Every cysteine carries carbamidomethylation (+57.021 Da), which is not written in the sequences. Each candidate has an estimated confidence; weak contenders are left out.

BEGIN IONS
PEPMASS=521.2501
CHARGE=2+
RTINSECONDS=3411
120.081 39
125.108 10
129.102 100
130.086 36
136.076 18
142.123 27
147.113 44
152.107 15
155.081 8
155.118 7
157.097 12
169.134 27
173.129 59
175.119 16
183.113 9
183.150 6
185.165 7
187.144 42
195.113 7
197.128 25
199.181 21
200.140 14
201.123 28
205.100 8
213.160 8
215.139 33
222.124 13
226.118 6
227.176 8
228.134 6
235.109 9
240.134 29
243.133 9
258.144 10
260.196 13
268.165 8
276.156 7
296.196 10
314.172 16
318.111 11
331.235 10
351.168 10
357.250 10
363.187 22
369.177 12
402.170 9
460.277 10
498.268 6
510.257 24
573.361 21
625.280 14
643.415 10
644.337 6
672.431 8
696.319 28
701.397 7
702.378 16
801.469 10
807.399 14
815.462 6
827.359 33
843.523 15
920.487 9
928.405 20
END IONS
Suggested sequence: LTMADFSEK
ID confidence: 99%
Chemical formula: C45H72N10O16S; Intensity explained: 44%; Residues the ladder does not order: none
Fragment matches: 147.113 [y1] | 276.156 [y2] | 363.187 [y3] | 510.257 [y4] | 625.280 [y5] | 696.319 [y6] | 827.359 [y7] | 928.405 [y8] | 215.139 [b2] | 129.102 [y1-18] | 130.086 [y1-17] | 258.144 [y2-18] | 197.128 [b2-18] | 187.144 [a2] | 318.111 [int. MAD] | 120.081 [imm(F)]

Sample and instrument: Cell pellets lysed by bead beating in TEAB/NaDOC/B-PER, TCA precipitation, reduction, alkylation, trypsin digestion, HLB SPE; nanoLC C18 (EASY-nLC 1200) with Q Exactive Plus Orbitrap, DDA top 10, label-free quantification. Digested with trypsin. Ions fragmented via HCD.